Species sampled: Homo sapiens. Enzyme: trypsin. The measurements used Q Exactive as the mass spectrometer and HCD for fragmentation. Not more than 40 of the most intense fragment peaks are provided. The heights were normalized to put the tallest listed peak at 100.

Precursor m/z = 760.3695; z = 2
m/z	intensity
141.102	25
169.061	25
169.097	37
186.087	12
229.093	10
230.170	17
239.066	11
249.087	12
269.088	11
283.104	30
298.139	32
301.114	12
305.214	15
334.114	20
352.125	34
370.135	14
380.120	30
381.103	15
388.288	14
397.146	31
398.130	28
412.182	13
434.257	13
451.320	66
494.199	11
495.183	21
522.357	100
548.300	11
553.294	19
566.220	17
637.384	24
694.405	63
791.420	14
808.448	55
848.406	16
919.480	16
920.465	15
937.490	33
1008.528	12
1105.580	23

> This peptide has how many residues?
12 residues long.

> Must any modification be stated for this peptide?
Yes, this peptide has a TMTpro tag on K12.

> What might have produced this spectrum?
EGNNPAENGDAK(tmtpro) (0.99)

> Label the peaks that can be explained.
m/z 451.320: y_1
m/z 522.357: y_2
m/z 637.384: y_3
m/z 694.405: y_4
m/z 808.448: y_5
m/z 937.490: y_6
m/z 1008.528: y_7
m/z 1105.580: y_8
m/z 553.294: y_8++
m/z 301.114: b_3
m/z 791.420: y_5-NH3
m/z 919.480: y_6-H2O
m/z 920.465: y_6-NH3
m/z 169.061: b_2-H2O
m/z 283.104: b_3-H2O
m/z 397.146: b_4-H2O
m/z 398.130: b_4-NH3
m/z 494.199: b_5-H2O
m/z 495.183: b_5-NH3
m/z 566.220: b_6-NH3
m/z 141.102: internal PA-CO
m/z 169.097: internal PA
m/z 229.093: internal NN
m/z 298.139: internal PAE
m/z 412.182: internal NPAE
m/z 305.214: whole tag

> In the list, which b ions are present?
b3.

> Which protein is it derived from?
Non-histone chromosomal protein HMG-17 (HMGN2, P05204), residues 65 to 76.

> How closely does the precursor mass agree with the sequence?
Taking 760.3690 as the calculated m/z, the error equals +0.6 ppm.